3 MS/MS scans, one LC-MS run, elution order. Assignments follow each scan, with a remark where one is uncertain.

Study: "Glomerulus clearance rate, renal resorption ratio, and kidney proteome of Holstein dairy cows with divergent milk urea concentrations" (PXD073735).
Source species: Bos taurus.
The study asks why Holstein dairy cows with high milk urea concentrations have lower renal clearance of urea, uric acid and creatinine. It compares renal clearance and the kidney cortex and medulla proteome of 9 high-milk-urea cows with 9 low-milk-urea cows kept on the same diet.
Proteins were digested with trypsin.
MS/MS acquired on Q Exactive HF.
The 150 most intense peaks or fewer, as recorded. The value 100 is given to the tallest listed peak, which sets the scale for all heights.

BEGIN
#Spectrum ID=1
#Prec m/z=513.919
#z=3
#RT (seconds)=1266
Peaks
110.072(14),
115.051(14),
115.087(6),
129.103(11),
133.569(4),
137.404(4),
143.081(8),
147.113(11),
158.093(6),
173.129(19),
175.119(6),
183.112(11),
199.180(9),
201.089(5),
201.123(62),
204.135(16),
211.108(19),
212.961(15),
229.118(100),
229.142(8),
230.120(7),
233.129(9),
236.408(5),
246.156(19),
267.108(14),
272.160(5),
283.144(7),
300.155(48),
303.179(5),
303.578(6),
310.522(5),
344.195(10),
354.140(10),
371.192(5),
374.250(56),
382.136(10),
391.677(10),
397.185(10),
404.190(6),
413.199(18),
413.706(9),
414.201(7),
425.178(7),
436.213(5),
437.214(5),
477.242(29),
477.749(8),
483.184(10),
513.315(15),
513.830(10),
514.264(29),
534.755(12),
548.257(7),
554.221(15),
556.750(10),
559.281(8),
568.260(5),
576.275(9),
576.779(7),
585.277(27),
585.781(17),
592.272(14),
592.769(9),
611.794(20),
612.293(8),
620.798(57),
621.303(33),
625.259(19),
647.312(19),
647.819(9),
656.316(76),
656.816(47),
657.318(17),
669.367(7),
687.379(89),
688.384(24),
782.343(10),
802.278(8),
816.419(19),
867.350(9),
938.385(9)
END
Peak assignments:
| m/z | ion |
|---|---|
| 147.113 | y1 |
| 374.250 | y3 |
| 687.379 | y6 |
| 344.195 | y6 2+ |
| 816.419 | y7 |
| 477.242 | y8 2+ |
| 534.755 | y9 2+ |
| 585.277 | y10 2+ |
| 620.798 | y11 2+ |
| 414.201 | y11 3+ |
| 656.316 | y12 2+ |
| 229.118 | b2 |
| 300.155 | b3 |
| 371.192 | b4 |
| 129.103 | y1-H2O |
| 669.367 | y6-H2O |
| 576.275 | y10-H2O 2+ |
| 611.794 | y11-H2O 2+ |
| 647.312 | y12-H2O 2+ |
| 211.108 | b2-H2O |
| 201.123 | a2 |
| 272.160 | a3 |
| 115.087 | internal AA-CO |
| 143.081 | internal AA |
| 267.108 | internal HE |
| 354.140 | internal TDH |
| 382.136 | internal DHE |
| 425.178 | internal ATDH |
| 483.184 | internal TDHE |
| 110.072 | imm(H) |
| 230.120 | b2 M+1 |
| 576.779 | y10-H2O 2+ M+1 |
| 585.781 | y10 2+ M+1 |
| 612.293 | y11-H2O 2+ M+1 |
| 621.303 | y11 2+ M+1 |
| 647.819 | y12-H2O 2+ M+1 |
| 656.816 | y12 2+ M+1 |
| 657.318 | y12 2+ M+2 |
| 688.384 | y6 M+1 |
Suggested sequence: (fo)-SIAATDHEPTDARK
Est. probability: 85%
Modifications: formylation on the N-terminus

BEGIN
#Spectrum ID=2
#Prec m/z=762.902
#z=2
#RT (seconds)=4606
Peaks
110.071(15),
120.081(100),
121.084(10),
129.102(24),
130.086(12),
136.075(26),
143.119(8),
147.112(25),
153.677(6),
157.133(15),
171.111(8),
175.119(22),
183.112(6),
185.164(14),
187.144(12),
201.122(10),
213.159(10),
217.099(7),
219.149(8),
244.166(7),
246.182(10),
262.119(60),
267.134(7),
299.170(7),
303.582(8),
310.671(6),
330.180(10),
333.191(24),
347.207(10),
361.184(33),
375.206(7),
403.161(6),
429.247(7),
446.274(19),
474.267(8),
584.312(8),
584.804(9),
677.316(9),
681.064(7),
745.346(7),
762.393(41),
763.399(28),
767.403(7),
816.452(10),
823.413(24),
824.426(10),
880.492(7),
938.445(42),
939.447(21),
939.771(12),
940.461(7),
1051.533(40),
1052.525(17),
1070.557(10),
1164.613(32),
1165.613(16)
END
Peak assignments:
| m/z | ion |
|---|---|
| 147.112 | y1 |
| 246.182 | y2 |
| 823.413 | y7 |
| 938.445 | y8 |
| 1051.533 | y9 |
| 1164.613 | y10 |
| 262.119 | b3 |
| 361.184 | b4 |
| 474.267 | b5 |
| 129.102 | y1-H2O |
| 130.086 | y1-NH3 |
| 333.191 | a4 |
| 446.274 | a5 |
| 185.164 | internal VL-CO |
| 213.159 | internal VL |
| 120.081 | imm(F) |
| 121.084 | imm(F) M+1 |
| 939.447 | y8 M+1 |
| 1165.613 | y10 M+1 |
Suggested sequence: GGFVLLDGETFE(me)VK
Est. probability: 45%
Other contenders: GGFVLLDGE(me)TFEVK, 40%

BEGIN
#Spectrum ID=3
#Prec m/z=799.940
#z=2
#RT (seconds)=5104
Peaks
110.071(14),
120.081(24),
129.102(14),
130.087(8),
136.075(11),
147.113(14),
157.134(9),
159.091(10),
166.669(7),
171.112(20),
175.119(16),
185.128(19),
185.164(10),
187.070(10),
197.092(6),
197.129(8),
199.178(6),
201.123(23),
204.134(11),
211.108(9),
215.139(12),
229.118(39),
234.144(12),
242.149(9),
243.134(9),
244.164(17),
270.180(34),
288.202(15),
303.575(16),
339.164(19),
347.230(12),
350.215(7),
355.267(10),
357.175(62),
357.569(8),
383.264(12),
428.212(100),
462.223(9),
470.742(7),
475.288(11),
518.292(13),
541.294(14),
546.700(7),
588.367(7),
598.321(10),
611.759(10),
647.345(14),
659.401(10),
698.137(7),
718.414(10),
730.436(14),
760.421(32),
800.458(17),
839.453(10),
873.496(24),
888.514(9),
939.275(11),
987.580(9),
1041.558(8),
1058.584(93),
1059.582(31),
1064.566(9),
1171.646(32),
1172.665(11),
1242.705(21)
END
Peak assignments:
| m/z | ion |
|---|---|
| 175.119 | y1 |
| 288.202 | y2 |
| 518.292 | y4 |
| 647.345 | y5 |
| 760.421 | y6 |
| 873.496 | y7 |
| 1058.584 | y9 |
| 1171.646 | y10 |
| 1242.705 | y11 |
| 229.118 | b2 |
| 357.175 | b3 |
| 428.212 | b4 |
| 541.294 | b5 |
| 598.321 | b6 |
| 839.453 | b8 |
| 1041.558 | y9-NH3 |
| 211.108 | b2-H2O |
| 339.164 | b3-H2O |
| 1064.566 | b10-NH3 |
| 201.123 | a2 |
| 157.134 | internal AL-CO |
| 171.112 | internal LG |
| 185.128 | internal AL |
| 215.139 | internal IE-CO |
| 242.149 | internal LQ |
| 243.134 | internal IE |
| 1059.582 | y9 M+1 |
Suggested sequence: (fo)-SLQALGQIIETELR
Est. probability: 90%
Modifications: formylation on the N-terminus